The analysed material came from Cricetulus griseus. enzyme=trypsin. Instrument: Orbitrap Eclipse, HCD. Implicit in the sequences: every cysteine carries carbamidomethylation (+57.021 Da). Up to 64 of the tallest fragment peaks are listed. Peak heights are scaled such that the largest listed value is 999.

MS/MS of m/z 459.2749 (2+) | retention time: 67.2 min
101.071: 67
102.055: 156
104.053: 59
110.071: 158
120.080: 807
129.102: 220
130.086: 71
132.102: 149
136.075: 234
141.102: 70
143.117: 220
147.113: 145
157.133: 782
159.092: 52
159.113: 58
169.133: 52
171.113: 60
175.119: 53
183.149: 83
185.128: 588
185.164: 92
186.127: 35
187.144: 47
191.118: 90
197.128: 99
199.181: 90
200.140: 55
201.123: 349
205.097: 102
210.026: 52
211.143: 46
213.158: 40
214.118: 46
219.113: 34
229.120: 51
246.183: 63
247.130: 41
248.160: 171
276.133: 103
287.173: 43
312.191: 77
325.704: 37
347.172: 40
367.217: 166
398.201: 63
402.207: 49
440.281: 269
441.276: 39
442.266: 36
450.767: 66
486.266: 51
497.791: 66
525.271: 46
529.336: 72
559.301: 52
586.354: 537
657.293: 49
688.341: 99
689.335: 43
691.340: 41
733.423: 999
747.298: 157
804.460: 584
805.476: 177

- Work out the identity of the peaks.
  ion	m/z
y7	733.423
F immonium	120.080
a2	157.133
b2	185.128
y8	804.460
y6	586.354
y4-H2O	440.281
y1-H2O	129.102
y2	248.160
y7++	367.217
y1	147.113
AFG internal	276.133
FG internal	205.097
AF-CO internal	191.118
PL-CO internal	183.149
PLT internal	312.191
y5	529.336
y1-NH3	130.086
p-NH3++	450.767
PL internal	211.143
AFGA internal	347.172
AF internal	219.113

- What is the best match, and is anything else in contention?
  IAFGAPLTK, 0.99

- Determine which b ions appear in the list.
  b2.

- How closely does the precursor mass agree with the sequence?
  Calculated m/z 459.2764 implies an error of -3.2 ppm.

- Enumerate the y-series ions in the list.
  y1, y2, y5, y6, y7 and y8.

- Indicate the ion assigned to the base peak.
  m/z 733.423 is identified as y7, representing the last 7 residues (FGAPLTK), charge 1+.